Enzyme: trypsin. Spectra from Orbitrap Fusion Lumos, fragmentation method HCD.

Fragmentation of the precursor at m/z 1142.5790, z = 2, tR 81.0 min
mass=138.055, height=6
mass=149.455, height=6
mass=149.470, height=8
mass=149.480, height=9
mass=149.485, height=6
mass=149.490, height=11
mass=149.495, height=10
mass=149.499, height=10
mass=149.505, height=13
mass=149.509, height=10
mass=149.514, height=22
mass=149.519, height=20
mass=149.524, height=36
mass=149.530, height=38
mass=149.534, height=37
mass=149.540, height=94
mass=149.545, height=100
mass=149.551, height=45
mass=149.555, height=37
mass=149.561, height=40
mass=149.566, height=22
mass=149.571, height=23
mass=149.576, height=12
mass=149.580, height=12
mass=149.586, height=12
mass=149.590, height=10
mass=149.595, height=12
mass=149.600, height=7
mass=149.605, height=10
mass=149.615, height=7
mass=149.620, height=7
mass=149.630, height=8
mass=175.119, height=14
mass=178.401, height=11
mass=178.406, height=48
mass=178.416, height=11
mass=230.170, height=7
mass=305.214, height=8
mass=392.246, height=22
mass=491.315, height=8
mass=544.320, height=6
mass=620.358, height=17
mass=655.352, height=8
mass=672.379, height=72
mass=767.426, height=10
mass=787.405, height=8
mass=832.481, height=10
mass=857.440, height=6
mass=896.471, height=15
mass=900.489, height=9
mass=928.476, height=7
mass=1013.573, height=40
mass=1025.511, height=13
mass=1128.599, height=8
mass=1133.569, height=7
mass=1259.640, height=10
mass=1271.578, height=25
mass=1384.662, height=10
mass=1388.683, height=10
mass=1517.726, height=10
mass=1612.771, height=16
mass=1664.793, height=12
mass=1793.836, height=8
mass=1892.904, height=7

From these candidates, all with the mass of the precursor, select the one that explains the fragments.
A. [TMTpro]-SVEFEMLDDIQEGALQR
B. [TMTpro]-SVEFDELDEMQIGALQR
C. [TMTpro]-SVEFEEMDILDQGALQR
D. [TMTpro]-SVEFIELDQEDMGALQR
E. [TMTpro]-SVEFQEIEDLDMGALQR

(C)
Ion matches (b and y): 12 for A, 10 for B, 22 for C, 10 for D and 10 for E.

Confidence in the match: 99%
Interpreted peaks: 175.119 -> y1, 305.214 -> whole tag, 392.246 -> b1, 491.315 -> b2, 544.320 -> y5, 620.358 -> b3, 655.352 -> y6-NH3, 672.379 -> y6, 767.426 -> b4, 787.405 -> y7, 896.471 -> b5, 900.489 -> y8, 1013.573 -> y9, 1025.511 -> b6, 1128.599 -> y10, 1133.569 -> precursor-H2O^2+, 1259.640 -> y11, 1271.578 -> b8, 1384.662 -> b9, 1388.683 -> y12, 1517.726 -> y13, 1612.771 -> b11, 1664.793 -> y14, 1793.836 -> y15, 1892.904 -> y16